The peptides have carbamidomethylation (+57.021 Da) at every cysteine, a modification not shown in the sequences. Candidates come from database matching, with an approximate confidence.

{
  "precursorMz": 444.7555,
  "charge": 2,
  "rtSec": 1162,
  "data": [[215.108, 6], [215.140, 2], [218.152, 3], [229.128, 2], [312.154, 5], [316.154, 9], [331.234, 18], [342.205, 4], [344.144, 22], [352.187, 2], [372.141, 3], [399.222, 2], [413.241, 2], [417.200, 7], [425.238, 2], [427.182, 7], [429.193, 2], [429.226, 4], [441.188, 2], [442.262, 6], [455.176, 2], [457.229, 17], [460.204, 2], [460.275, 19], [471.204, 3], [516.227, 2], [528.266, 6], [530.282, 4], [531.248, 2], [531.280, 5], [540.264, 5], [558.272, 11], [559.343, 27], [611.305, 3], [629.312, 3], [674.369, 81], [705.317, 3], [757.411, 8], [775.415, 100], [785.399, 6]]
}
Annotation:
- y2, 218.152
- y3, 331.234
- y4, 460.275
- y5, 559.343
- y6, 674.369
- y7, 775.415
- b2, 215.140
- b4, 429.226
- b5, 558.272
- y4-H2O, 442.262
- y7-H2O, 757.411
- b3-H2O, 312.154
- b5-H2O, 540.264
- a5, 530.282
- int. DVE, 344.144
- int. VELA, 413.241
- int. DVEL, 457.229
Assignment: LTDVELAK - 99%
Modifications: none | Molecular formula: C39H69N9O14 | Monoisotopic mass: 887.4964 Da | Mass error: +0.1 ppm | Backbone bonds with an ion: 6 of 7 | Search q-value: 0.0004 | Source protein: Histidine biosynthesis bifunctional protein HisB (hisB, A0ABY0LNE9) | Position in protein: 131-138 | Precursor neutral mass: 887.496 Da | Stretches of unproven order: A7-K8

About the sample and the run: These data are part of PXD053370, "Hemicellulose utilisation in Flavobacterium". The biological source of the sample is Flavobacterium sp. F52. The sample: material: whole cells; medium: minimal A medium with glucose. The peptides come from proteins digested with trypsin. Spectra from Orbitrap Fusion.